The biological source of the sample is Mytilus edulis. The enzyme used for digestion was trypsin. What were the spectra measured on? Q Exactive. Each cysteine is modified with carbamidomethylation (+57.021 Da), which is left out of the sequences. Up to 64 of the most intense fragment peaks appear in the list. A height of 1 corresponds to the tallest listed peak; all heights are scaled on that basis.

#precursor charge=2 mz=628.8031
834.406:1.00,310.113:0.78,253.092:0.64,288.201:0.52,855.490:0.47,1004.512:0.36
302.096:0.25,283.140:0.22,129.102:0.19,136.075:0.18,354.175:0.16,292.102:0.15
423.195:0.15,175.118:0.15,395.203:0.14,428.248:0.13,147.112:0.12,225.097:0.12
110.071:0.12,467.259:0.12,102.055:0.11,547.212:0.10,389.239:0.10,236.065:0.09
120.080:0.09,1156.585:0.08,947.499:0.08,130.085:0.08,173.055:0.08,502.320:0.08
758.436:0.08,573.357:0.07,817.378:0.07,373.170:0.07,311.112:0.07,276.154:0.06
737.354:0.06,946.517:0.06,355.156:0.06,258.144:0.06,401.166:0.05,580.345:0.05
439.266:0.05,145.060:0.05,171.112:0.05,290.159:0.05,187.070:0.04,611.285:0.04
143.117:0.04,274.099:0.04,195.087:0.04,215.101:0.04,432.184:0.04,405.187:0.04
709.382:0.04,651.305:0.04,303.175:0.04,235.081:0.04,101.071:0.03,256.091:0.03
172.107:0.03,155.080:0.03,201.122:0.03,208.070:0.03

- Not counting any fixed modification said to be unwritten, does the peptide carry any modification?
  Modifications to report: none.

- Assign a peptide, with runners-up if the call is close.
  DHGLPGYNDIR
Assignment confidence: near certain, 99%
Lower-ranked matches: none

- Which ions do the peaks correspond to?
  110.071 is imm(H), 136.075 is imm(Y), 143.117 is GL-CO internal, 155.080 is PG internal, 171.112 is GL internal, 175.118 is y1, 195.087 is HG internal, 225.097 is a2, 235.081 is b2-H2O, 253.092 is b2, 288.201 is y2, 292.102 is b3-H2O, 310.113 is b3, 395.203 is a4, 405.187 is b4-H2O, 423.195 is b4, 432.184 is PGYN internal, 547.212 is PGYND internal, 737.354 is y6, 817.378 is y7-NH3, 834.406 is y7, 1004.512 is y9

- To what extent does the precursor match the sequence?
  Expected m/z 628.8046; deviation -2.3 ppm.

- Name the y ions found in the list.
  y1, y2, y6, y7 and y9.